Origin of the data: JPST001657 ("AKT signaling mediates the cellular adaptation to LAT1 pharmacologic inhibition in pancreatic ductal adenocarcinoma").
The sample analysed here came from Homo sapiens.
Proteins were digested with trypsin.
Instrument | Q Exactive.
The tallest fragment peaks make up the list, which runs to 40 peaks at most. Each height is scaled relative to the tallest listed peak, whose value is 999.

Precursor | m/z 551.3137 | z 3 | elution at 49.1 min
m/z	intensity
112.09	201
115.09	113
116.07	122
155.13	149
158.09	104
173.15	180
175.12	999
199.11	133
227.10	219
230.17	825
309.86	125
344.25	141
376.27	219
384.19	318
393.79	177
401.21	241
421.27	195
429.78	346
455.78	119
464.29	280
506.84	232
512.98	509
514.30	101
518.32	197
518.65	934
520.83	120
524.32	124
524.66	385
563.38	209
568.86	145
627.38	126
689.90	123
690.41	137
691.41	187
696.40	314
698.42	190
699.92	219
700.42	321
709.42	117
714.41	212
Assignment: (+229.16)-RK(+229.16)DS(+79.97)ILPER (firm)
PTMs: a TMT 6/10/11-plex tag on the N-terminus, a TMT 6/10/11-plex tag on K2 and phosphorylation on S4
Fragment ions:
mz,ion
175.12,y1
518.65,p-H3PO4(3+)
230.17,intact tag
429.78,b3(2+)
384.19,y3-NH3
696.40,y6-H3PO4
464.29,b4-H3PO4(2+)
401.21,y3
227.10,int(PE)
112.09,immonium R-NH3
421.27,b3-NH3(2+)
199.11,int(PE-CO)
627.38,y5
520.83,b5-H3PO4(2+)
158.09,y1-NH3
514.30,y4